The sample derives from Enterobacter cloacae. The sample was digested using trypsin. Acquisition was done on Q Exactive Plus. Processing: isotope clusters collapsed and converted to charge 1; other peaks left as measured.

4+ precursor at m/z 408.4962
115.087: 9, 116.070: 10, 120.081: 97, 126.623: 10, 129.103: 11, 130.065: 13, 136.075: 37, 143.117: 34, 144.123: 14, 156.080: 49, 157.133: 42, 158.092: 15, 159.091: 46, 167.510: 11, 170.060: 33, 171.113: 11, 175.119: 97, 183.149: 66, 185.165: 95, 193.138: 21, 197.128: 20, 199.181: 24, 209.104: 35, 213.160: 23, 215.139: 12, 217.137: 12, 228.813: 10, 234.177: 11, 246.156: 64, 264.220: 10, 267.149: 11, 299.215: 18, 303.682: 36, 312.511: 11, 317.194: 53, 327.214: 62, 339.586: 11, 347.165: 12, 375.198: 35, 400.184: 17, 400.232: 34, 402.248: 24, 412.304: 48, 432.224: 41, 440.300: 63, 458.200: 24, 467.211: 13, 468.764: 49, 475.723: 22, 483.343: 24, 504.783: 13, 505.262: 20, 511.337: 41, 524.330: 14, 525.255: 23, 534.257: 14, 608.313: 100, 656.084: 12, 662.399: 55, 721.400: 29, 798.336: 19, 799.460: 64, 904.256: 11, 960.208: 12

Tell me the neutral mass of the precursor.
The calculation (m/z − 1.00728) × 4 returns 1629.956 Da.

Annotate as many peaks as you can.
175.119 = y1+ +R, 402.248 = y3+ +NL, 662.399 = y5+ +FL, 799.460 = y6+ +H, 400.232 = y6++, 468.764 = y7++ +H, 327.214 = b3+ +RIG, 440.300 = b4+ +L, 511.337 = b5+ +A, 158.092 = y1-NH3+, 299.215 = a3+, 412.304 = a4+, 483.343 = a5+, 120.081 = F immonium

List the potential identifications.
RIGLALAHHFLNLR
Chance of being right: 99%
Runners-up: -

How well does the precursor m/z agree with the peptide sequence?
A theoretical m/z of 408.4968 puts the error at -1.4 ppm.

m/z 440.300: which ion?
The m/z 440.300 peak is b4+, meaning the first 4 residues (RIGL), charge 1+.

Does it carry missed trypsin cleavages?
Missed cleavages: 1; C-terminal to R1.